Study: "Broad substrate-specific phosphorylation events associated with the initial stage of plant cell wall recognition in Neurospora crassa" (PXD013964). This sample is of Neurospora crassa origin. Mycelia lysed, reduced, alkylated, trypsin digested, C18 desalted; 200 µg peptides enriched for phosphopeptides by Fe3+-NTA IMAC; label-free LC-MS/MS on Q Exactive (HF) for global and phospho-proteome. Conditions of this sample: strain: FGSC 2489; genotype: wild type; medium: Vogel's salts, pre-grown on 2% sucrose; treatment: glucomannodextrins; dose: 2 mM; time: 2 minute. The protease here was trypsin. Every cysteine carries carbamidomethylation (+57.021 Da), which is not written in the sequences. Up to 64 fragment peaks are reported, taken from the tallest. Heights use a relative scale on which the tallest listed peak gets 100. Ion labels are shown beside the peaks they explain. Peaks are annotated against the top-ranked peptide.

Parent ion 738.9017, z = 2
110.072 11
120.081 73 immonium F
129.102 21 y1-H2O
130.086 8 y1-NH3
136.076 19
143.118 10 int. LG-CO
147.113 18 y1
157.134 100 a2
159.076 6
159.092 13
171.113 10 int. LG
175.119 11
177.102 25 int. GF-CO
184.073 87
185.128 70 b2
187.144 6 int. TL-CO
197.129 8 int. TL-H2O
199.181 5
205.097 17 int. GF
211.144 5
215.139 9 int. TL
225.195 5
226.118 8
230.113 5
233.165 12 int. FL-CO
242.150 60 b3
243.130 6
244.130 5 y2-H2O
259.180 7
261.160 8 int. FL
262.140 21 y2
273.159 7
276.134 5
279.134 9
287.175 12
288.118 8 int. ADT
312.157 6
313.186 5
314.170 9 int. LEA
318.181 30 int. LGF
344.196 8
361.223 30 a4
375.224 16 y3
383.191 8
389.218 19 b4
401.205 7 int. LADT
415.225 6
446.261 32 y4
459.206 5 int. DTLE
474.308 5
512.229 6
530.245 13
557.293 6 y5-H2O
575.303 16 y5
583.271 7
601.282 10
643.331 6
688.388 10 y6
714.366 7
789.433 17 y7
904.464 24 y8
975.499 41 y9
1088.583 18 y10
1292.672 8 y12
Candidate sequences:
1. ALGFLADTLEALDK: very strong
PTMs: none
Calculated mass: 1475.7872 Da
Mass error: +1.1 ppm
Backbone bonds with an ion: 12 of 13
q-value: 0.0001
Species: Neurospora crassa
Observed mass: 1475.789 Da
Order not fixed by the main ion series: A1-L2